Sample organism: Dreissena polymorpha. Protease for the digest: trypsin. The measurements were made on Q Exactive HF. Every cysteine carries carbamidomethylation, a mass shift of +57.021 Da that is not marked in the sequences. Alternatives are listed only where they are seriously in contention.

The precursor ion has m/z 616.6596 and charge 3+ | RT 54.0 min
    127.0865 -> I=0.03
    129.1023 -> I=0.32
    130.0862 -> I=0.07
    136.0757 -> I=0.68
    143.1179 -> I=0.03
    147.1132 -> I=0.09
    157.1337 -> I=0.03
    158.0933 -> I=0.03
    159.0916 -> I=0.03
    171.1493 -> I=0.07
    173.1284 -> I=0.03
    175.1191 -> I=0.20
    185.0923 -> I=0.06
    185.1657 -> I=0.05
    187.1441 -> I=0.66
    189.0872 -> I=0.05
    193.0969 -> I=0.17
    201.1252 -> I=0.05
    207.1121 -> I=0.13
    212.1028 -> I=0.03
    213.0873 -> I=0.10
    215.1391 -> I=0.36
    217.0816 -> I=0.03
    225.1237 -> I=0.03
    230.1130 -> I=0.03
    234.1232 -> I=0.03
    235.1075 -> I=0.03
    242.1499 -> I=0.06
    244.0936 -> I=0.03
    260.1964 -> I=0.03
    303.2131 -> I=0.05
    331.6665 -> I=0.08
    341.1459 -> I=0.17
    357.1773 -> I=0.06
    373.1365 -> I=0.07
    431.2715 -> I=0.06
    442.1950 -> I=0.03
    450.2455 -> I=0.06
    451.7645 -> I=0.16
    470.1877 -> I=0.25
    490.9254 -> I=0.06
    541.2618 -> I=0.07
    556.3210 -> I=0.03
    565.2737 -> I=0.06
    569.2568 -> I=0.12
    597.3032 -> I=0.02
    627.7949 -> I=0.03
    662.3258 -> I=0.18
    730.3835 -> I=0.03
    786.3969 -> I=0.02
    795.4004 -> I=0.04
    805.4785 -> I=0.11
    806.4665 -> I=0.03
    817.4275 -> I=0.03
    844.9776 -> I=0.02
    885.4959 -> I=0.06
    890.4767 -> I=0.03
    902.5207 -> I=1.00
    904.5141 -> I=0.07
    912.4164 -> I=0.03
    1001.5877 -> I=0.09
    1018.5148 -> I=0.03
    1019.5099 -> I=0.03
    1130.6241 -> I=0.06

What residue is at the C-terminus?
Arginine, symbol R.

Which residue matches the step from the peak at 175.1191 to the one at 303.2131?
Between the peaks lies a gap of 128.0940, matching lysine (K), for which the residue mass is 128.0950.

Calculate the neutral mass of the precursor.
Mass (neutral) 1846.957 Da, computed as (m/z − 1.00728) × 3.

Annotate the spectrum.
y1 = 175.1191, y2 = 303.2131, y3 = 431.2715, y7 = 805.4785, y8 = 902.5207, y8^2+ = 451.7645, y9 = 1001.5877, y10 = 1130.6241, y13^3+ = 490.9254, y14^2+ = 817.4275, b2 = 215.1391, y1-NH3 = 158.0933, y8-NH3 = 885.4959, a2 = 187.1441, internal-PD-CO = 185.0923, internal-PGG = 212.1028, internal-PD = 213.0873, internal-IQ = 242.1499, internal-DQ = 244.0936, internal-PDQ = 341.1459, internal-QEV = 357.1773, internal-DQE = 373.1365, internal-PDQE = 470.1877, internal-PDQEV = 569.2568, immonium Y = 136.0757

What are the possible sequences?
{"TLYPDQEVPGGFIQKR": "99%"}